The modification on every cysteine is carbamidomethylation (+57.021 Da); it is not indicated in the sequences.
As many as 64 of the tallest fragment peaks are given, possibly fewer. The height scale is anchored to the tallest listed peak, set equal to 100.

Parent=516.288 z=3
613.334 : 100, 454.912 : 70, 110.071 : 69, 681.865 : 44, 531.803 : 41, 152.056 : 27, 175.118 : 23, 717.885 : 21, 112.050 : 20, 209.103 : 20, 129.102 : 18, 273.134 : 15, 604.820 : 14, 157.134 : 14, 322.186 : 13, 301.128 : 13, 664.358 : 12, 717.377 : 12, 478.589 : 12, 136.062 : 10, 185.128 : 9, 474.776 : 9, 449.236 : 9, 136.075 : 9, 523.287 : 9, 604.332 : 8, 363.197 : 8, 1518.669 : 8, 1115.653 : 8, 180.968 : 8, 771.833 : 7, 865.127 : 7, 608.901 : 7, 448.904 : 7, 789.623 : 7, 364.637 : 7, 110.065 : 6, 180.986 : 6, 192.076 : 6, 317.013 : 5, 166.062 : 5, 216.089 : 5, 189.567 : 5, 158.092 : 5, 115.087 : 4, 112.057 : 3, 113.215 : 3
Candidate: LAHYNKRSTITSR
Certainty: very strong
Mods: none
Chemical formula: C66H111N23O20
Share of listed intensity explained: 71%
Bonds covered: 8 of 12
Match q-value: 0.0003
Observed mass: 1545.842 Da
Order not shown by the fragments: K6-R7, S8-I10, T11-S12
What each peak is: 613.334 -> y10(2+), 454.912 -> y11(3+), 110.071 -> imm(H), 681.865 -> y11(2+), 531.803 -> y9(2+), 175.118 -> y1, 209.103 -> internal-AH, 273.134 -> internal-HY-28, 604.820 -> y10-17(2+), 157.134 -> a2, 322.186 -> b3, 301.128 -> internal-HY, 664.358 -> y6, 717.377 -> y12(2+), 478.589 -> y12(3+), 185.128 -> b2, 474.776 -> y8(2+), 136.075 -> imm(Y), 523.287 -> y9-17(2+), 604.332 -> y10-18(2+), 363.197 -> y3, 158.092 -> y1-17

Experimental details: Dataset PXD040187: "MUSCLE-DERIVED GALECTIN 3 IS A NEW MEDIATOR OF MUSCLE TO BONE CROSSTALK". The material is from Mus musculus. Protease: trypsin. Which instrument? Q Exactive.